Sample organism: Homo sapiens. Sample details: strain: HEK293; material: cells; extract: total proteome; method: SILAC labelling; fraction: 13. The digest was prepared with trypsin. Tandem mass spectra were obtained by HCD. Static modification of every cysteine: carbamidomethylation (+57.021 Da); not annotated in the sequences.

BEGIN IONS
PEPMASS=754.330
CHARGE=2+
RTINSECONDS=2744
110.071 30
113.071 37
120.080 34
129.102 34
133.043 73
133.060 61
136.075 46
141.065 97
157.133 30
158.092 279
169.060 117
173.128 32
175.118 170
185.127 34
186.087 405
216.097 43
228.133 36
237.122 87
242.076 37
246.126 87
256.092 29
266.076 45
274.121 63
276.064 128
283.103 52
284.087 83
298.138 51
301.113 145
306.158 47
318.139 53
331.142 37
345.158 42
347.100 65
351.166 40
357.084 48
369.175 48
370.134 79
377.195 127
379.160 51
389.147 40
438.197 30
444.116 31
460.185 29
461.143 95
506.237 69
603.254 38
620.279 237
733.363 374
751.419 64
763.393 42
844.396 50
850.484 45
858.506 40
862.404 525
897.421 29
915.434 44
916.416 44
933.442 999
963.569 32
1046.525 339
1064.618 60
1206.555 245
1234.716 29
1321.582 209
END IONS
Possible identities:
1. NADCLAELNEAMR via the M+1 peak (confidence 90%)
Monoisotopic mass: 1505.6603 Da | Intensity explained: 79% | Bonds covered: 11 of 12 | Protein: Interferon regulatory factor 2-binding protein 1 (IRF2BP1, Q8IU81) | Taxon: Homo sapiens | Observed mass: 1506.645 Da (M+1 peak) | Residues the ladder does not order: N1-A2
Explained peaks: 133.043 = imm. C(cam), 157.133 = internal-LA-CO, 158.092 = a(2)+, 169.060 = b(2)-NH3+, 175.118 = y(1)+, 185.127 = internal-LA, 186.087 = b(2)+, 228.133 = internal-LN, 246.126 = internal-CL-CO, 274.121 = internal-CL, 276.064 = internal-DC, 283.103 = b(3)-H2O+, 284.087 = b(3)-NH3+, 301.113 = b(3)+, 306.158 = y(2)+, 345.158 = internal-CLA, 347.100 = internal-ADC, 377.195 = y(3)+, 389.147 = internal-DCL, 444.116 = b(4)-NH3+, 460.185 = internal-ADCL, 461.143 = b(4)+, 506.237 = y(4)+, 603.254 = y(5)-NH3+, 620.279 = y(5)+, 733.363 = y(6)+, 844.396 = y(7)-H2O+, 862.404 = y(7)+, 915.434 = y(8)-H2O+, 916.416 = y(8)-NH3+, 933.442 = y(8)+, 1046.525 = y(9)+, 1206.555 = y(10)+, 1321.582 = y(11)+